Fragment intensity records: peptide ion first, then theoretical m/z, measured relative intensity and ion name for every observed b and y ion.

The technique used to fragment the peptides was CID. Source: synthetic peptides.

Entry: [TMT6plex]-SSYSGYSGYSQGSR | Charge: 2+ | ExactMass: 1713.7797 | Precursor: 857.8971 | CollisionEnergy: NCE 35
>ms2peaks
262.15 , 2 = y2
317.20 , 26 = b1
319.17 , 9 = y3
377.68 , 2 = y7²⁺
404.23 , 37 = b2
447.23 , 9 = y4
534.26 , 24 = y5
567.30 , 54 = b3
654.33 , 52 = b4
656.28 , 1 = y12²⁺
697.33 , 11 = y6
699.80 , 1 = y13²⁺
711.35 , 53 = b5
754.35 , 36 = y7
841.38 , 69 = y8
874.41 , 56 = b6
961.45 , 46 = b7
1004.44 , 28 = y9
1018.47 , 48 = b8
1061.46 , 82 = y10
1148.50 , 100 = y11
1181.53 , 70 = b9
1268.56 , 32 = b10
1311.56 , 45 = y12
1396.62 , 29 = b11
1398.59 , 66 = y13
1453.64 , 14 = b12
1540.68 , 31 = b13
END

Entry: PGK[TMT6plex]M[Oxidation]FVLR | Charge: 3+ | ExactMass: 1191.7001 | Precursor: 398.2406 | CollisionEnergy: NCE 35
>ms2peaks
155.08 , 11 = b2
175.12 , 10 = y1
256.67 , 37 = b3²⁺
267.67 , 2 = y4²⁺
288.20 , 16 = y2
330.19 , 27 = b4²⁺
341.19 , 5 = y5²⁺
387.27 , 46 = y3
403.73 , 4 = b5²⁺
453.26 , 18 = b6²⁺
509.80 , 14 = b7²⁺
512.34 , 14 = b3
519.82 , 29 = y6²⁺
534.34 , 41 = y4
548.33 , 100 = y7²⁺
681.38 , 8 = y5
END

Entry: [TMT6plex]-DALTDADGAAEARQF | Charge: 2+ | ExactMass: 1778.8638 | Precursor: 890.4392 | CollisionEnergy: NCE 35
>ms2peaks
345.20 , 8 = b1
416.23 , 5 = b2
521.28 , 15 = y4
529.32 , 9 = b3
630.37 , 4 = b4
650.33 , 2 = y5
721.36 , 2 = y6
743.87 , 13 = b13²⁺
745.39 , 60 = b5
792.40 , 2 = y7
807.90 , 12 = b14²⁺
816.43 , 19 = b6
849.42 , 100 = y8
931.46 , 74 = b7
964.45 , 7 = y9
988.48 , 2 = b8
1035.49 , 44 = y10
1059.52 , 2 = b9
1130.55 , 3 = b10
1150.51 , 3 = y11
1251.56 , 4 = y12
1259.60 , 10 = b11
1364.64 , 2 = y13
1435.68 , 5 = y14
END

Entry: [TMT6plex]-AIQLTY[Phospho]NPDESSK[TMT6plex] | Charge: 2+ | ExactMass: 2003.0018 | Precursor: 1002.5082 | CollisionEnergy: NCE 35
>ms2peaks
301.21 , 17 = b1
376.28 , 15 = y1
414.29 , 41 = b2
446.23 , 1 = y6²⁺
463.31 , 16 = y2
542.35 , 67 = b3
550.34 , 41 = y3
655.43 , 43 = b4
679.38 , 100 = y4
756.48 , 29 = b5
794.41 , 8 = y5
795.87 , 2 = y11²⁺
852.41 , 1 = y12²⁺
891.46 , 90 = y6
1005.51 , 14 = y7
1113.55 , 63 = b7
1210.61 , 5 = b8
1248.53 , 25 = y8
1325.63 , 75 = b9
1349.58 , 39 = y9
1454.68 , 22 = b10
1462.67 , 32 = y10
1541.71 , 2 = b11
1628.74 , 2 = b12
1703.81 , 13 = y12
END